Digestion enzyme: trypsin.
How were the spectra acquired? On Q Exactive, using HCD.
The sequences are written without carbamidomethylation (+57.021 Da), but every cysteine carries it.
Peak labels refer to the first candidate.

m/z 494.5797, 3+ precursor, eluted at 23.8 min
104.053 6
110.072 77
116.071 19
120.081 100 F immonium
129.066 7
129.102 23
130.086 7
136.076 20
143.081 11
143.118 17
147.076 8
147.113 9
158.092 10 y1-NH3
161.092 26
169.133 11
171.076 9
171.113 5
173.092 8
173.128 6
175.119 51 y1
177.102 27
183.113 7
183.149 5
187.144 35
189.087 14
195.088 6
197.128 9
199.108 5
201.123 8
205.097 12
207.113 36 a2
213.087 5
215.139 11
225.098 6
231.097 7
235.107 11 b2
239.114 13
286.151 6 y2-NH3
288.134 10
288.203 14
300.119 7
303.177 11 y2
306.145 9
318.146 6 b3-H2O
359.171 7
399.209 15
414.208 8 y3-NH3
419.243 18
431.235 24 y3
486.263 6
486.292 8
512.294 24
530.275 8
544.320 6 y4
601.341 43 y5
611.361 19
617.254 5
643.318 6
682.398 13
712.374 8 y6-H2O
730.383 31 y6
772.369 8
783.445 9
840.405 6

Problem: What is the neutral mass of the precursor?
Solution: Applying (m/z − 1.00728) × 3 yields 1480.717 Da.

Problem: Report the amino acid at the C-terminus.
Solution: Arginine, symbol R.

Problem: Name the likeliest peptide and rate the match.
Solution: FSTESTVEGLQQR (0.99)

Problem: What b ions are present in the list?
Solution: b2.

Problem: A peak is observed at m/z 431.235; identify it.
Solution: Assignment for m/z 431.235: y3, i.e. the last 3 residues (QQR), charge 1+.

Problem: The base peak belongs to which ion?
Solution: It is F immonium at m/z 120.081: the immonium ion of phenylalanine.

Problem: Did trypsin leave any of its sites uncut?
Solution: Missed cleavages: none.